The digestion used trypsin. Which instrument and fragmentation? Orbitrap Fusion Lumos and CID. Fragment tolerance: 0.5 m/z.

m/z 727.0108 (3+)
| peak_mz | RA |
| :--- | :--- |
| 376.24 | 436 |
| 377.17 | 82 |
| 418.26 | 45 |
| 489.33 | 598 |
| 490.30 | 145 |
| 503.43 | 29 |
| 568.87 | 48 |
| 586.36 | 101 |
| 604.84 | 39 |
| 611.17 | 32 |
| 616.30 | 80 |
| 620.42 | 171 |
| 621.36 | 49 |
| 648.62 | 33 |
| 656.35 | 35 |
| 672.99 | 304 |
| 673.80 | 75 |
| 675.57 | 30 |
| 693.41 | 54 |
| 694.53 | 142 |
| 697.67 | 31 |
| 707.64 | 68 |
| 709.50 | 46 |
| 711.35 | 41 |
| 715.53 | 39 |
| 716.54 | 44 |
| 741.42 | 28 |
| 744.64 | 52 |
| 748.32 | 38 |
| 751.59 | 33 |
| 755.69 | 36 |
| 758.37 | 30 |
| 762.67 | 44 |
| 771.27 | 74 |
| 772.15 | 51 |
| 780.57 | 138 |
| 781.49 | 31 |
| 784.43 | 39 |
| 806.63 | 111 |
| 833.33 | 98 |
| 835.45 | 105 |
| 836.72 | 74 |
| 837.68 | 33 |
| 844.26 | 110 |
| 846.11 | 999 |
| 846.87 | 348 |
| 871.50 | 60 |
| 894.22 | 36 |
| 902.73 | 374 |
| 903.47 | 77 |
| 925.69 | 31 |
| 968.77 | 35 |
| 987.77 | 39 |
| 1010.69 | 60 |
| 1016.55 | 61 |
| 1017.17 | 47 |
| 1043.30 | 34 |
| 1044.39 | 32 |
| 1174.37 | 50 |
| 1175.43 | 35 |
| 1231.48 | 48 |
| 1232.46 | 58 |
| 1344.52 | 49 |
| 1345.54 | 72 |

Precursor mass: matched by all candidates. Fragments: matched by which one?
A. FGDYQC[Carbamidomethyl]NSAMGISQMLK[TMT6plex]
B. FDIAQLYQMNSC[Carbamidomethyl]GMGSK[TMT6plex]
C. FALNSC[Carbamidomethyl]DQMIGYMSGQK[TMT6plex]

Candidate A.

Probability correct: 0.99
Matched peaks: 376.24 -> y1, 489.33 -> y2, 620.42 -> y3, 835.45 -> y5, 418.26 -> y5(2+), 568.87 -> y8(2+), 1016.55 -> y16(2+), 611.17 -> b5, 771.27 -> b6, 1043.30 -> b9, 1174.37 -> b10, 1231.48 -> b11, 616.30 -> b11(2+), 1344.52 -> b12, 672.99 -> b12(2+), 780.57 -> b14(2+), 846.11 -> b15(2+), 902.73 -> b16(2+), 377.17 -> y1 13C, 490.30 -> y2 13C, 621.36 -> y3 13C, 1175.43 -> b10 13C